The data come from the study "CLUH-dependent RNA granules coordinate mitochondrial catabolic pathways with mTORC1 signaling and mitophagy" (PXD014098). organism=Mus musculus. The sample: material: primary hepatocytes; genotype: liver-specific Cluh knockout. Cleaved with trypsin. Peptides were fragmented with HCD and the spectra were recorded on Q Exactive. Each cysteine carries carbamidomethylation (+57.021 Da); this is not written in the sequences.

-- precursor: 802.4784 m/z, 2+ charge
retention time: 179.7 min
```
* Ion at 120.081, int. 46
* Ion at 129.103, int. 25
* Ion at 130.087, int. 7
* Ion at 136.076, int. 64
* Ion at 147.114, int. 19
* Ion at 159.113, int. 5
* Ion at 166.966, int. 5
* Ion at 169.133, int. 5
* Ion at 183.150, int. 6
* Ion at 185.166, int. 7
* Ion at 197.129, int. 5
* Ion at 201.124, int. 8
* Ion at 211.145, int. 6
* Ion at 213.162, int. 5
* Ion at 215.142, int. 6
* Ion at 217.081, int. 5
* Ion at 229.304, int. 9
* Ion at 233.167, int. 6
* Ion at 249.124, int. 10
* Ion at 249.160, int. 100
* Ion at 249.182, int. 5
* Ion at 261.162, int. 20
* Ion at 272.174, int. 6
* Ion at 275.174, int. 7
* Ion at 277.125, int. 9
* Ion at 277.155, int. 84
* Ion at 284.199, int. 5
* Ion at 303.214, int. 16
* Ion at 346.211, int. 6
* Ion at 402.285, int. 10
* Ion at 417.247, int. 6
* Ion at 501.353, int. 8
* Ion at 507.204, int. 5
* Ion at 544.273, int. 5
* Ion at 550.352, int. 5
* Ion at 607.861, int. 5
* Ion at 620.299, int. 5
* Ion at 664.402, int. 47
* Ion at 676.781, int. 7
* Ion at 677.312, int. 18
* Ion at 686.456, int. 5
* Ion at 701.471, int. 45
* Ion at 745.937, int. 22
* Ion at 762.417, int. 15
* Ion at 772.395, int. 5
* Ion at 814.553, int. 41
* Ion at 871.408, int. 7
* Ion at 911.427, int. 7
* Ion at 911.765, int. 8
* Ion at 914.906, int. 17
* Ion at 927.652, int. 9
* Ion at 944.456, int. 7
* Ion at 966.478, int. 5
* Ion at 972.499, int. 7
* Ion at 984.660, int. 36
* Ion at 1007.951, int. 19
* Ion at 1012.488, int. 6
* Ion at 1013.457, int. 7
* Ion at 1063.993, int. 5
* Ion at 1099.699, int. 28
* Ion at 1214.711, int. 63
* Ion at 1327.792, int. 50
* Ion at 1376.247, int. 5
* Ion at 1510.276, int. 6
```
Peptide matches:
1. IYIDDGLISLVVRK 0.99
Monoisotopic mass: 1602.9345 Da | Mass error: +4.8 ppm | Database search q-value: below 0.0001 | Protein: Pyruvate kinase PKLR (Pklr, P53657) | Residues: 217-230 | Species: Mus musculus | Observed mass: 1602.942 Da
Fragment annotation: 129.103 (y1-H2O) | 130.087 (y1-NH3) | 136.076 (immonium Y) | 147.114 (y1) | 185.166 (int(LV-CO)) | 201.124 (int(IS)) | 213.162 (int(LV)) | 249.160 (a2) | 277.155 (b2) | 284.199 (int(GLI)) | 303.214 (y2) | 402.285 (y3) | 501.353 (y4) | 550.352 (y10^2) | 607.861 (y11^2) | 620.299 (b5) | 664.402 (y12^2) | 677.312 (b6) | 701.471 (y6) | 745.937 (y13^2) | 772.395 (b7-H2O) | 814.553 (y7) | 927.652 (y8) | 972.499 (b9-H2O) | 984.660 (y9) | 1099.699 (y10) | 1214.711 (y11) | 1327.792 (y12)